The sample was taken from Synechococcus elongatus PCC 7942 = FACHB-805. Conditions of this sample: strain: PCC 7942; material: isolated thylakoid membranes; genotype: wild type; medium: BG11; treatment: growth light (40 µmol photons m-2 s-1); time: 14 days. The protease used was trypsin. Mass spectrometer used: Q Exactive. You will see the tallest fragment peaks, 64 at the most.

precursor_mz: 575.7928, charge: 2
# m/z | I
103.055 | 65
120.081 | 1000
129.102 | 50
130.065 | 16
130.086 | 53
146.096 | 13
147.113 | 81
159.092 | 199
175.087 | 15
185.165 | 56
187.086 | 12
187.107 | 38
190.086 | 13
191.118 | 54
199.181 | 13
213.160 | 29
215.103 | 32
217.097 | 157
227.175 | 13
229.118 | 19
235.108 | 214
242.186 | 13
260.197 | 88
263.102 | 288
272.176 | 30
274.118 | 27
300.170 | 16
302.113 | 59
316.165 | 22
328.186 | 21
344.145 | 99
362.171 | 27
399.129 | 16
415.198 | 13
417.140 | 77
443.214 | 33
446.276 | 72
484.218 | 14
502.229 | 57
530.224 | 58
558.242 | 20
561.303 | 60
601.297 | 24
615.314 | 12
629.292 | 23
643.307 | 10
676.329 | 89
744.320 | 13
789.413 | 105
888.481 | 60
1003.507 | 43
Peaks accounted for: [(120.081, "Imm-F"), (129.102, "y1-H2O+"), (130.086, "y1-NH3+"), (147.113, "y1+"), (159.092, "Imm-W"), (185.165, "int VL-CO"), (187.107, "int DV-CO"), (213.160, "int VL"), (215.103, "int DV"), (229.118, "int LD"), (235.108, "a2+"), (242.186, "y2-H2O+"), (260.197, "y2+"), (263.102, "b2+"), (272.176, "int WL-CO"), (274.118, "int DW-CO"), (300.170, "int WL"), (302.113, "int DW"), (328.186, "int DVL"), (344.145, "int LDD"), (362.171, "b3+"), (415.198, "int DWL"), (417.140, "int DDW"), (443.214, "int DVLD"), (446.276, "y3+"), (530.224, "int LDDW"), (561.303, "y4+"), (676.329, "y5+"), (789.413, "y6+"), (888.481, "y7+"), (1003.507, "y8+")]
Proposed peptides:
1) FDVLDDWLK [0.99]
Formula: C55H79N11O16
Theoretical neutral mass: 1149.5706 Da
Mass error: +0.4 ppm
Matched intensity: 84%
Measured neutral mass: 1149.571 Da
Specificity: one end was not made by the enzyme